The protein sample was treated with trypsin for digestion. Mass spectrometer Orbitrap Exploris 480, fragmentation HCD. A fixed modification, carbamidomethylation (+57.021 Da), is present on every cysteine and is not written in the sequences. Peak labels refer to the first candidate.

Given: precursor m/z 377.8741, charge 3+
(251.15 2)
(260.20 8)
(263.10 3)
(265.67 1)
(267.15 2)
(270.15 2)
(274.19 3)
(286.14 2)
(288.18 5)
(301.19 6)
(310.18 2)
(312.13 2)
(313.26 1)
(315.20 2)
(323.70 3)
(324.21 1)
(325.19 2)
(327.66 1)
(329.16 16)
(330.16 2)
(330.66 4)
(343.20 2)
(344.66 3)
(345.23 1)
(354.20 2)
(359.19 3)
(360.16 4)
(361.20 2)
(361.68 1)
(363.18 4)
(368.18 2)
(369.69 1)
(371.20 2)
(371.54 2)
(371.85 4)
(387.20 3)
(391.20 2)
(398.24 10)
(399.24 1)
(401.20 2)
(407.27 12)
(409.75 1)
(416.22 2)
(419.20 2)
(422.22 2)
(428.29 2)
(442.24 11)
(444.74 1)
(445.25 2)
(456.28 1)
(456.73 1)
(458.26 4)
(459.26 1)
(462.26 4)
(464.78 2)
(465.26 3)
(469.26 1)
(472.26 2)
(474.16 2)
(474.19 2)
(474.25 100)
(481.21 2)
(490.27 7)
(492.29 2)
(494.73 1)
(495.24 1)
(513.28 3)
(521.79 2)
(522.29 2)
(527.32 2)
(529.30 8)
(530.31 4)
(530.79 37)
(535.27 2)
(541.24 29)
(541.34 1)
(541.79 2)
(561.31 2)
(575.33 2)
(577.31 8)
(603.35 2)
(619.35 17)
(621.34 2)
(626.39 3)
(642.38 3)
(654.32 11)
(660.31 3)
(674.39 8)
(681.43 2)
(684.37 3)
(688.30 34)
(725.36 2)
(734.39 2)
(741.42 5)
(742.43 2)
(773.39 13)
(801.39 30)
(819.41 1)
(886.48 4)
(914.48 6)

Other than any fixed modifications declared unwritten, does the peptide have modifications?
None to report.

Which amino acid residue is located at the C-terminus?
Lysine, K.

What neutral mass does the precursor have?
1130.600 Da, found by subtracting 1.00728 from the m/z and multiplying the difference by 3.

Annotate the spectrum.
[(260.20, "y2 +IK"), (407.27, "y3 +F"), (522.29, "y4 +D"), (619.35, "y5 +P"), (310.18, "y5++"), (474.25, "y8++ +GRD"), (530.79, "y9++ +L"), (354.20, "y9+++"), (513.28, "b5"), (725.36, "b7 +PD"), (363.18, "b7++"), (521.79, "y9-H2O++"), (329.16, "internal GRD"), (360.16, "internal PDF"), (442.24, "internal LGRD")]

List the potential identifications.
ALGRDPDFIK
Match confidence: 90%
Runners-up: none in contention